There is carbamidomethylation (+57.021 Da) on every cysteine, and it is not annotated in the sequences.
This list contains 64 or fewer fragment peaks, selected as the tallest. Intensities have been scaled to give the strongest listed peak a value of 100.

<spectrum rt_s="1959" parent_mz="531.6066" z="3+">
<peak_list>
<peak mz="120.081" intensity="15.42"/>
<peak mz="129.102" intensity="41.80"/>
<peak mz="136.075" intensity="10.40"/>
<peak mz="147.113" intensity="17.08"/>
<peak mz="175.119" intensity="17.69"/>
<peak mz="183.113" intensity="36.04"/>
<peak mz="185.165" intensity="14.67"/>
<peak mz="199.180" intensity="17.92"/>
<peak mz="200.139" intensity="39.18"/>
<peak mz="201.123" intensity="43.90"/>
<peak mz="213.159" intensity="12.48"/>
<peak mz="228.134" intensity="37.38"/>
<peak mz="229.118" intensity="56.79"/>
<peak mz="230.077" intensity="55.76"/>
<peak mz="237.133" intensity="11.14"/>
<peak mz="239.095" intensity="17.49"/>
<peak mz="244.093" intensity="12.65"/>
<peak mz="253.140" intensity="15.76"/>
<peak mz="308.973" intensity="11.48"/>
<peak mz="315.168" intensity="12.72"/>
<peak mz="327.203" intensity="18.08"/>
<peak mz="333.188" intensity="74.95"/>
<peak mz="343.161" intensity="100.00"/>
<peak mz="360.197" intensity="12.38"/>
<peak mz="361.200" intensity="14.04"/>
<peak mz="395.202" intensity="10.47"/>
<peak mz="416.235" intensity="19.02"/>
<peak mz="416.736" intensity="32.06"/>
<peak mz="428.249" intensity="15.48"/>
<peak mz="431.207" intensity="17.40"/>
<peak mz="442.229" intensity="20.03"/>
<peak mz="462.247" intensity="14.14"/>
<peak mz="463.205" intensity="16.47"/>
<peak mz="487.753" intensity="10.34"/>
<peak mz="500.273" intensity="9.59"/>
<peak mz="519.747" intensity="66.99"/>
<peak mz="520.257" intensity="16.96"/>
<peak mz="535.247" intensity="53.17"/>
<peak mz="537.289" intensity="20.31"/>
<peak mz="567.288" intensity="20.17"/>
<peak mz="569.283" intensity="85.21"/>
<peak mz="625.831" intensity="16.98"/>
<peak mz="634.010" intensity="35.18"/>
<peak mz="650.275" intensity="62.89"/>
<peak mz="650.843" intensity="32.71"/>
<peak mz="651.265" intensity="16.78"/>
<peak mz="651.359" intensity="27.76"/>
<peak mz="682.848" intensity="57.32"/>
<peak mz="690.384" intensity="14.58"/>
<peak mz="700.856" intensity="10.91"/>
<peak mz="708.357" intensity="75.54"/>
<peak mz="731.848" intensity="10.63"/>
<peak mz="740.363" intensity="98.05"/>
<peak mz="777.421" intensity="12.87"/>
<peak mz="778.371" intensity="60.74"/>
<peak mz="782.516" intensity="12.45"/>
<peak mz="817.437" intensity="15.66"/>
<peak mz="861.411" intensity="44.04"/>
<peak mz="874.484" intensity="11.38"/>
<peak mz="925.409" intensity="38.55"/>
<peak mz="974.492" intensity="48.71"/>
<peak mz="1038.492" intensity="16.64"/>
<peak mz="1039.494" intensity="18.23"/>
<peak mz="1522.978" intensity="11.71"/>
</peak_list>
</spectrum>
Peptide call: IDNIVLM[Oxidation]KDSDTGR
Confidence: secure
Mods: oxidation on M7 | Chemical formula: C65H113N19O25S | Theoretical neutral mass: 1591.7876 Da | Intensity explained: 71% | Cleavages seen: 11 of 13 | Protein: Probable RNA-binding protein 23 (RBM23, Q86U06) | Neutral mass: 1591.798 Da | Stretches of unproven order: S10-D11, T12-G13
Assigned peaks:
b3 343.161
y13++ 740.363
y10++ 569.283
y13-CH4SO++ 708.357
y3 333.188
y9++ 519.747
y6 650.275
y7 778.371
y12++ 682.848
b2 229.118
DN internal 230.077
y5 535.247
y9-CH4SO 974.492
y8-CH4SO 861.411
a2 201.123
NI-CO internal 200.139
y8 925.409
NI internal 228.134
y12-CH4SO++ 650.843
DNIV internal 442.229
y9 M+1 1039.494
NIV internal 327.203
y1 175.119
y8-CH4SO++ 431.207
y11++ 625.831
y9 1038.492
y8++ 463.205
IV-CO internal 185.165
a3 315.168
IV internal 213.159
VLM[Oxidation] internal 360.197
y13-NH3++ 731.848
y9-CH4SO++ 487.753

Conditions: Sample: Homo sapiens. Proteolysis: trypsin. The fragmentation method was HCD.